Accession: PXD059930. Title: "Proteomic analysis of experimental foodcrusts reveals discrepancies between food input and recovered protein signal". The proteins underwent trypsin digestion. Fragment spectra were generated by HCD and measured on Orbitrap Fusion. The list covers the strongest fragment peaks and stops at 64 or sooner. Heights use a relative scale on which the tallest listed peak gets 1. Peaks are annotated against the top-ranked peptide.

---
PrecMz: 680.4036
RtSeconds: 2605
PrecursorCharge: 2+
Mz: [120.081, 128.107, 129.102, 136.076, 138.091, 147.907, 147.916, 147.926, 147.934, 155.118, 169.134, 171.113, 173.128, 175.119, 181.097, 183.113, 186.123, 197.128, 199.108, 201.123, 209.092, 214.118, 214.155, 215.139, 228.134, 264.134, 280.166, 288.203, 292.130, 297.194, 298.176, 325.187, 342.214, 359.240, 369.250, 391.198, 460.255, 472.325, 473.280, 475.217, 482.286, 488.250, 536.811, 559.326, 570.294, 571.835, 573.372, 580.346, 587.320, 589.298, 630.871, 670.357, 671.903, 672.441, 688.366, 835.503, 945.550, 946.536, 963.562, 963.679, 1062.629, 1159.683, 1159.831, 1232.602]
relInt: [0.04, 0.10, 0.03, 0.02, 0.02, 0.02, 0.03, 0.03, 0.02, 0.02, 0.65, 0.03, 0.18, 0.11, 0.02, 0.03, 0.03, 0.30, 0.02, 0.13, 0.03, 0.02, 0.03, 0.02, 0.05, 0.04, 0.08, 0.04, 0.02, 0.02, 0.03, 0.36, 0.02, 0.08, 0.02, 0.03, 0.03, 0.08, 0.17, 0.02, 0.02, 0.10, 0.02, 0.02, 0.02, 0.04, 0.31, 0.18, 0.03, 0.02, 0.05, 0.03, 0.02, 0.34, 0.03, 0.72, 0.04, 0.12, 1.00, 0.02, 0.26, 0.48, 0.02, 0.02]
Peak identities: 175.119 y1, 288.203 y2, 359.240 y3, 472.325 y4, 573.372 y5, 672.441 y6, 835.503 y7, 963.562 y8, 482.286 y8²⁺, 1062.629 y9, 1159.683 y10, 580.346 y10²⁺, 630.871 y11²⁺, 201.123 b2, 298.176 b3, 688.366 b6, 342.214 y3-NH3, 945.550 y8-H2O, 946.536 y8-NH3, 473.280 y8-H2O²⁺, 571.835 y10-NH3²⁺, 183.113 b2-H2O, 280.166 b3-H2O, 670.357 b6-H2O, 173.128 a2, 169.134 int(PV-CO), 171.113 int(TP-CO), 181.097 int(TP-H2O), 197.128 int(PV), 199.108 int(TP), 215.139 int(TL), 228.134 int(VQ), 264.134 int(QY-CO), 292.130 int(QY), 325.187 int(PVQ), 391.198 int(VQY), 488.250 int(PVQY), 587.320 int(PVQYV), 136.076 Imm-Y
Candidates, best first:
1. VTPVQYVTLAIR (confident)
Mods: none | Calculated mass: 1358.7922 Da | Precursor error: +0.3 ppm | Explained intensity: 91% | From protein: rRNA N-glycosylase (BVRB_4g097610, A0A0J8E469) | Residues: 93-104 | Observed mass: 1358.793 Da | Order not fixed by the main ion series: none